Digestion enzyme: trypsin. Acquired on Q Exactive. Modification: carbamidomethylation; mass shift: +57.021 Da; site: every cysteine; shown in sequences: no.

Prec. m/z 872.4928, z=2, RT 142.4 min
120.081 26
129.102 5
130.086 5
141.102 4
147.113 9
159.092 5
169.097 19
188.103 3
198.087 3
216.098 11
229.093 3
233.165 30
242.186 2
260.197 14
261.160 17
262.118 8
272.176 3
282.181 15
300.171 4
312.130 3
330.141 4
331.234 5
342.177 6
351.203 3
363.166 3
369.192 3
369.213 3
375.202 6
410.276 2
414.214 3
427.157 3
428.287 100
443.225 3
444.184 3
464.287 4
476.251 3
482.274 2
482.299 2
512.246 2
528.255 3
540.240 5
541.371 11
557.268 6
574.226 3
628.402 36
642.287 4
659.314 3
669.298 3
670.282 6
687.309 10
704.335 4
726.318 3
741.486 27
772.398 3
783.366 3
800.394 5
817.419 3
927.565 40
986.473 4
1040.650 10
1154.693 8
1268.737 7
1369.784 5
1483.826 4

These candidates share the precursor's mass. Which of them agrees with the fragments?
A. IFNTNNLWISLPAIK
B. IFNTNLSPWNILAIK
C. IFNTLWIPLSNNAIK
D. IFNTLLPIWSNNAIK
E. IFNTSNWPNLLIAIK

A

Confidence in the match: 99%
Marked peaks: imm. F 120.081 | y1-H2O 129.102 | y1-NH3 130.086 | internal-PA-CO 141.102 | y1 147.113 | imm. W 159.092 | internal-PA 169.097 | internal-NT-CO 188.103 | internal-NT-H2O 198.087 | internal-NT 216.098 | internal-NN 229.093 | a2 233.165 | y2-H2O 242.186 | y2 260.197 | b2 261.160 | internal-FN 262.118 | internal-LW-CO 272.176 | internal-LPA 282.181 | internal-LW 300.171 | internal-NTN-H2O 312.130 | internal-NTN 330.141 | y3 331.234 | internal-NNL 342.177 | internal-FNT 363.166 | internal-SLPA 369.213 | b3 375.202 | y4-H2O 410.276 | internal-NLW 414.214 | y4 428.287 | internal-TNNL 443.225 | internal-NTNN 444.184 | y8^2+ 464.287 | b4 476.251 | internal-NNLW 528.255 | y5 541.371 | y6 628.402 | b6-NH3 687.309 | b6 704.335 | y7 741.486 | b7-NH3 800.394 | b7 817.419 | y8 927.565 | b8-NH3 986.473 | y9 1040.650 | y10 1154.693 | y11 1268.737 | y12 1369.784 | y13 1483.826